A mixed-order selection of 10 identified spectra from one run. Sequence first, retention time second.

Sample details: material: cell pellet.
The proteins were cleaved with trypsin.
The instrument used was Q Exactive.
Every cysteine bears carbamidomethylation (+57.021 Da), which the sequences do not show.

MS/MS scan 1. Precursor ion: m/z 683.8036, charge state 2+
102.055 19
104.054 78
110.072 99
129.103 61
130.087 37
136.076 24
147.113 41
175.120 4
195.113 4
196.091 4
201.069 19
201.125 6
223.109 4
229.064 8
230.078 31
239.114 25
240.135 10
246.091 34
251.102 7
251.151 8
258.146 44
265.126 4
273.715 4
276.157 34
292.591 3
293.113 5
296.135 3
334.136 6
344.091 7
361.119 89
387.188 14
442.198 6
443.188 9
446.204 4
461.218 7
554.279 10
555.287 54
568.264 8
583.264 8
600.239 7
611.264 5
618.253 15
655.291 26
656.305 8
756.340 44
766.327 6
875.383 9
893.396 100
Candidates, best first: {"MNDIHTSYEEK": "high"}
Ions assigned: 147.113 is y1+, 276.157 is y2+, 568.264 is y4+, 655.291 is y5+, 756.340 is y6+, 893.396 is y7+, 246.091 is b2+, 361.119 is b3+, 611.264 is b5+, 129.103 is y1-H2O+, 130.087 is y1-NH3+, 258.146 is y2-H2O+, 387.188 is y3-H2O+, 875.383 is y7-H2O+, 229.064 is b2-NH3+, 344.091 is b3-NH3+, 583.264 is a5+, 223.109 is internal SY-CO, 230.078 is internal ND, 239.114 is internal HT, 251.102 is internal SY, 251.151 is internal IH, 293.113 is internal YE, 102.055 is imm(E), 104.054 is imm(M), 110.072 is imm(H), 136.076 is imm(Y)
Recorded at 23.7 min

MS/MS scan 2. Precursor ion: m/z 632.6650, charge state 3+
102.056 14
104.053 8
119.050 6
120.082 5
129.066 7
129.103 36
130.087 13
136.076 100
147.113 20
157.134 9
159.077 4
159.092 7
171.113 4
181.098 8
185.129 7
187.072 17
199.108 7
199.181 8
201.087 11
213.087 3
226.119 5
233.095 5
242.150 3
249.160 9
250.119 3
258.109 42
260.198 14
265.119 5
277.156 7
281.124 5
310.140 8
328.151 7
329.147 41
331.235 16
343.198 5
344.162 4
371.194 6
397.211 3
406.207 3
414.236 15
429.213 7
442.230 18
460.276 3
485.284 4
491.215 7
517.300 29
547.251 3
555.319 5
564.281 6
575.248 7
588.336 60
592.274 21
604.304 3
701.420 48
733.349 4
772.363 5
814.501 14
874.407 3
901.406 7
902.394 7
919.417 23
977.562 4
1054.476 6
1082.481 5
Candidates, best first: {"ADKNYPTEYLIAGEAIK": "high"}
Ions assigned: 147.113 is y1+, 260.198 is y2+, 331.235 is y3+, 460.276 is y4+, 517.300 is y5+, 588.336 is y6+, 701.420 is y7+, 814.501 is y8+, 977.562 is y9+, 187.072 is b2+, 429.213 is b4+, 592.274 is b5+, 919.417 is b8+, 1082.481 is b9+, 129.103 is y1-H2O+, 130.087 is y1-NH3+, 575.248 is b5-NH3+, 772.363 is b7-H2O+, 901.406 is b8-H2O+, 902.394 is b8-NH3+, 159.077 is a2+, 564.281 is a5+, 129.066 is internal AG, 157.134 is internal IA-CO, 171.113 is internal PT-CO, 181.098 is internal PT-H2O, 185.129 is internal IA, 199.108 is internal PT, 201.087 is internal EA, 242.150 is internal IAG, 249.160 is internal YL-CO, 258.109 is internal AGE, 277.156 is internal YL, 310.140 is internal PTE-H2O, 328.151 is internal PTE, 329.147 is internal AGEA, 371.194 is internal IAGE, 406.207 is internal KNY, 491.215 is internal YPTE, 102.056 is imm(E), 136.076 is imm(Y)
Recorded at 51.1 min

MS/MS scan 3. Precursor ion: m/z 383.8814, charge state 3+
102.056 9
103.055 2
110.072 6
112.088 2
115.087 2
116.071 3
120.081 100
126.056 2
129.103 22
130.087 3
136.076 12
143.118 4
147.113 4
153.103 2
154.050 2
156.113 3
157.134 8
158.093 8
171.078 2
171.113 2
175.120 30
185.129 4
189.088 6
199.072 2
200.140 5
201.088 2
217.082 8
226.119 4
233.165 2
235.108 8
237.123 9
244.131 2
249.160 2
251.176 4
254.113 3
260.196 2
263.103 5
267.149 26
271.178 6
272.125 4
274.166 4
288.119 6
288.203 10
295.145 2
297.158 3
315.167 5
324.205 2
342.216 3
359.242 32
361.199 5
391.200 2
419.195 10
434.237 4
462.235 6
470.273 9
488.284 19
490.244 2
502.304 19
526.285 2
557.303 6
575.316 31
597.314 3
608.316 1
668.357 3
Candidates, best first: {"AKDFLSEAIR": "high"}
Ions assigned: 175.120 is y1+, 288.203 is y2+, 359.242 is y3+, 488.284 is y4+, 200.140 is b2+, 315.167 is b3+, 462.235 is b4+, 575.316 is b5+, 158.093 is y1-NH3+, 271.178 is y2-NH3+, 342.216 is y3-NH3+, 470.273 is y4-H2O+, 297.158 is b3-H2O+, 434.237 is a4+, 157.134 is internal AI-CO, 185.129 is internal AI, 189.088 is internal SE-CO, 199.072 is internal SE-H2O, 201.088 is internal EA, 217.082 is internal SE, 235.108 is internal DF-CO, 244.131 is internal KD, 263.103 is internal DF, 288.119 is internal SEA, 391.200 is internal KDF, 102.056 is imm(E), 112.088 is imm(R-NH3), 120.081 is imm(F)
Recorded at 41.2 min

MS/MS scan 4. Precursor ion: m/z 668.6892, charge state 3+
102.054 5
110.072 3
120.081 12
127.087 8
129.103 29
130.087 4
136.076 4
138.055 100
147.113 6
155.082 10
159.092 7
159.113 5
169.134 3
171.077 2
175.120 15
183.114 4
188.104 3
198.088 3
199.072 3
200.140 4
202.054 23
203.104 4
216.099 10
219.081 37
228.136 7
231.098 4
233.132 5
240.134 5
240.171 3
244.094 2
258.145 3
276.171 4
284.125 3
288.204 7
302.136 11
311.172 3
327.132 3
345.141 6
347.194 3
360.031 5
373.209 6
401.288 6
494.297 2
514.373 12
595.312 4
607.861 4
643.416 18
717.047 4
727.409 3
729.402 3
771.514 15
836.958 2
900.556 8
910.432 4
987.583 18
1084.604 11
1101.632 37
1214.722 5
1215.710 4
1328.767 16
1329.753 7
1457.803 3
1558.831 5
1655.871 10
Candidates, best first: {"AM[+15.9949]INTENLNSEKELILR": "high"}
Ions assigned: 175.120 is y1+, 288.204 is y2+, 401.288 is y3+, 514.373 is y4+, 643.416 is y5+, 771.514 is y6+, 900.556 is y7+, 987.583 is y8+, 494.297 is y8++, 1101.632 is y9+, 1214.722 is y10+, 607.861 is y10++, 1328.767 is y11+, 1457.803 is y12+, 729.402 is y12++, 836.958 is y14++, 219.081 is b2+, 1084.604 is y9-NH3+, 1655.871 is y14-NH3+, 155.082 is b2-CH4SO+, 188.104 is internal NT-CO, 198.088 is internal NT-H2O, 200.140 is internal IN-CO, 203.104 is internal TE-CO, 216.099 is internal NT, 228.136 is internal IN, 231.098 is internal TE, 240.134 is internal EK-H2O, 244.094 is internal EN, 258.145 is internal EK, 327.132 is internal NTE-H2O, 345.141 is internal NTE, 102.054 is imm(E)
Likely co-fragmented peptide: VSDVFKETGKWEFTAEK (3+), giving 147.113 is y1+, 302.136 is b3+, 347.194 is y3+, 595.312 is y5+, 910.432 is y7+
Recorded at 47.3 min

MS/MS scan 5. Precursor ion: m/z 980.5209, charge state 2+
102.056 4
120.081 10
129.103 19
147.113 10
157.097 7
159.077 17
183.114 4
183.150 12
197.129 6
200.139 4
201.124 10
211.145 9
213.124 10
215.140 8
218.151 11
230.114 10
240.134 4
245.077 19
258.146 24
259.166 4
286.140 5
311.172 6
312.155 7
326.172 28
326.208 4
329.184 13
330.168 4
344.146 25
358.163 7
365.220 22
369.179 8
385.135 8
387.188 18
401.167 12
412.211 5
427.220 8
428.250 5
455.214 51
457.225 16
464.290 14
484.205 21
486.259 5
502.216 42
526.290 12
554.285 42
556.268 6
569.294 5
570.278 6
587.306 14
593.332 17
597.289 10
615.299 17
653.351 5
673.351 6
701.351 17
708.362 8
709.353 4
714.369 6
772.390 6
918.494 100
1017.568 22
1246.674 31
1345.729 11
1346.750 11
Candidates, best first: {"TGVEDIVTQVPIDEVFAK": "high"}
Ions assigned: 147.113 is y1+, 218.151 is y2+, 365.220 is y3+, 464.290 is y4+, 593.332 is y5+, 708.362 is y6+, 918.494 is y8+, 1017.568 is y9+, 1246.674 is y11+, 1345.729 is y12+, 159.077 is b2+, 258.146 is b3+, 387.188 is b4+, 502.216 is b5+, 615.299 is b6+, 714.369 is b7+, 129.103 is y1-H2O+, 200.139 is y2-H2O+, 201.124 is y2-NH3+, 240.134 is b3-H2O+, 369.179 is b4-H2O+, 484.205 is b5-H2O+, 597.289 is b6-H2O+, 587.306 is a6+, 157.097 is internal GV, 183.150 is internal PI-CO, 197.129 is internal VP, 211.145 is internal PI, 230.114 is internal TQ, 245.077 is internal ED, 286.140 is internal GVE, 311.172 is internal VTQ-H2O, 326.172 is internal PID, 329.184 is internal VTQ, 344.146 is internal VED, 358.163 is internal EDI, 401.167 is internal GVED, 428.250 is internal VTQV, 455.214 is internal PIDE, 554.285 is internal PIDEV, 701.351 is internal PIDEVF, 102.056 is imm(E), 120.081 is imm(F)
Recorded at 72.9 min

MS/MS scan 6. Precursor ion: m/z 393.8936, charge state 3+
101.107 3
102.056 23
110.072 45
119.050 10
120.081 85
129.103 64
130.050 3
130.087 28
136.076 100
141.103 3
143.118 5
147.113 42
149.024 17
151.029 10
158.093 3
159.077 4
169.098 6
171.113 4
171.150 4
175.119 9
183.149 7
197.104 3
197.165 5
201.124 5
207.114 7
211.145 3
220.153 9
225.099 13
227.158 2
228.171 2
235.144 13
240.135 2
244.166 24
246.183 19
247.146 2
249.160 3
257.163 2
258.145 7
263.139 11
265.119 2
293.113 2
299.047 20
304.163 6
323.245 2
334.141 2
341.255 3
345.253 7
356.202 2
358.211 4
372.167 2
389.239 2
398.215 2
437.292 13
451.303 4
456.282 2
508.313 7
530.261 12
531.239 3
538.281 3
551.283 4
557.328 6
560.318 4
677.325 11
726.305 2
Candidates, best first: {"KIVDSEYVVK": "high"}
Ions assigned: 147.113 is y1+, 246.183 is y2+, 345.253 is y3+, 508.313 is y4+, 341.255 is b3+, 456.282 is b4+, 129.103 is y1-H2O+, 130.087 is y1-NH3+, 228.171 is y2-H2O+, 323.245 is b3-H2O+, 101.107 is a1+, 102.056 is imm(E), 136.076 is imm(Y)
Recorded at 30.5 min

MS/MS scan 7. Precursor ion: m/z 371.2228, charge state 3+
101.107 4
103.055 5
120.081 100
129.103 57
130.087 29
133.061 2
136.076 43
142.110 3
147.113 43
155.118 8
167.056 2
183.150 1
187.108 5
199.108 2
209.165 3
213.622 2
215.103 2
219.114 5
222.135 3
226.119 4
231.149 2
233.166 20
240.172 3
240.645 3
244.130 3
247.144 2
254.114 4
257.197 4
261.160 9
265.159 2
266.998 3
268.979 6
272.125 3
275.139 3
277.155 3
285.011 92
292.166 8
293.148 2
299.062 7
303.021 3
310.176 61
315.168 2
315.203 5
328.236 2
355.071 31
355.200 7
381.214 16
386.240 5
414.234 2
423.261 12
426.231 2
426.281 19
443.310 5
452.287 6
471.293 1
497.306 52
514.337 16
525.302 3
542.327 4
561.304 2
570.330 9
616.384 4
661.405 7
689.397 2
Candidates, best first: {"KKDVAFIYK": "high"}
Ions assigned: 147.113 is y1+, 310.176 is y2+, 423.261 is y3+, 570.330 is y4+, 257.197 is b2+, 129.103 is b2++, 471.293 is b4+, 542.327 is b5+, 689.397 is b6+, 130.087 is y1-NH3+, 292.166 is y2-H2O+, 293.148 is y2-NH3+, 277.155 is y4-NH3++, 240.172 is b2-NH3+, 355.200 is b3-NH3+, 525.302 is b5-NH3+, 101.107 is a1+, 514.337 is a5+, 661.405 is a6+, 187.108 is internal DV-CO, 215.103 is internal DV, 219.114 is internal AF, 233.166 is internal FI-CO, 244.130 is internal KD, 261.160 is internal FI, 414.234 is internal KDVA, 120.081 is imm(F), 136.076 is imm(Y)
Recorded at 26.7 min

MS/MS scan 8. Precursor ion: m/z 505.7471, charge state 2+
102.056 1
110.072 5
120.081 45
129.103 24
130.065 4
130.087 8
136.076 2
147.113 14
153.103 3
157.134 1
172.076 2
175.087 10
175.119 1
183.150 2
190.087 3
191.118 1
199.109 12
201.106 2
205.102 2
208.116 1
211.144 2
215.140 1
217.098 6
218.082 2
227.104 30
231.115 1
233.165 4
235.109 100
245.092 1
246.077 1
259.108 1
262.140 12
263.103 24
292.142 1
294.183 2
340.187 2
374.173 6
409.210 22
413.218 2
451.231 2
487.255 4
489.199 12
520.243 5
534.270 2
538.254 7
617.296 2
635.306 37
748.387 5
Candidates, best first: {"DFLPEFDK": "high"}
Ions assigned: 147.113 is y1+, 262.140 is y2+, 409.210 is y3+, 538.254 is y4+, 635.306 is y5+, 748.387 is y6+, 263.103 is b2+, 129.103 is y1-H2O+, 130.087 is y1-NH3+, 520.243 is y4-H2O+, 617.296 is y5-H2O+, 245.092 is b2-H2O+, 235.109 is a2+, 183.150 is internal LP-CO, 199.109 is internal PE-CO, 211.144 is internal LP, 227.104 is internal PE, 340.187 is internal LPE, 374.173 is internal PEF, 487.255 is internal FLPE, 489.199 is internal PEFD, 102.056 is imm(E), 120.081 is imm(F)
Recorded at 58.6 min

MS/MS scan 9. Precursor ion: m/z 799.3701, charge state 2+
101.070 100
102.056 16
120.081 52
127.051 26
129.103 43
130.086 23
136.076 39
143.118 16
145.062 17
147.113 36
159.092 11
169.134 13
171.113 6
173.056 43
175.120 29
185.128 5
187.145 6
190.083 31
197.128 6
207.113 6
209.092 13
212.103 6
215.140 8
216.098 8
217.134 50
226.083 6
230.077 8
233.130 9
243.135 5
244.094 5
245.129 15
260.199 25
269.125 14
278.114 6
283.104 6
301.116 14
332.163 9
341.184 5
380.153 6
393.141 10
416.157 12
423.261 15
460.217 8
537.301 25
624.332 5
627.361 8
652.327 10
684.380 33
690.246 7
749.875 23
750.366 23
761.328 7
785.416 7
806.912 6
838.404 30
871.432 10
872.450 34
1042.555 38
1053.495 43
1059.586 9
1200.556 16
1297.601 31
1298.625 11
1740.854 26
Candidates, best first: {"GDQPFSQWDNYLK": "high"}
Ions assigned: 147.113 is y1+, 260.199 is y2+, 423.261 is y3+, 537.301 is y4+, 652.327 is y5+, 838.404 is y6+, 1053.495 is y8+, 1200.556 is y9+, 1297.601 is y10+, 173.056 is b2+, 301.116 is b3+, 129.103 is y1-H2O+, 130.086 is y1-NH3+, 283.104 is b3-H2O+, 380.153 is b4-H2O+, 145.062 is a2+, 393.141 is internal DNY, 416.157 is internal WDN, 460.217 is internal QPFS, 761.328 is internal PFSQWD, 101.070 is imm(Q), 120.081 is imm(F), 136.076 is imm(Y), 159.092 is imm(W)
Recorded at 63.2 min

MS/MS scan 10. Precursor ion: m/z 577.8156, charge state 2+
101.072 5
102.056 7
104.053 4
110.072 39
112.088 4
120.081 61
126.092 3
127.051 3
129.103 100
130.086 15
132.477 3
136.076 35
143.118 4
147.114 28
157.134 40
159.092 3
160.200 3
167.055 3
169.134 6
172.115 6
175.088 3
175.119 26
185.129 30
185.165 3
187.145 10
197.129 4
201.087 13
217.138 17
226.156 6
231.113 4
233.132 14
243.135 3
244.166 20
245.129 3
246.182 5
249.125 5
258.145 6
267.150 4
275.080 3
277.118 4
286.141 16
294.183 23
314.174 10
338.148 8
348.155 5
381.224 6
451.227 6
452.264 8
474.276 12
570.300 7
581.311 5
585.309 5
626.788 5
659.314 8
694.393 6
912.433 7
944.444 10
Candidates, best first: {"IAEFLEAHPK": "high"}
Ions assigned: 147.114 is y1+, 244.166 is y2+, 381.224 is y3+, 452.264 is y4+, 581.311 is y5+, 694.393 is y6+, 185.129 is b2+, 314.174 is b3+, 129.103 is y1-H2O+, 130.086 is y1-NH3+, 226.156 is y2-H2O+, 157.134 is a2+, 338.148 is internal EAH, 348.155 is internal AEF, 102.056 is imm(E), 110.072 is imm(H), 120.081 is imm(F)
Recorded at 36.5 min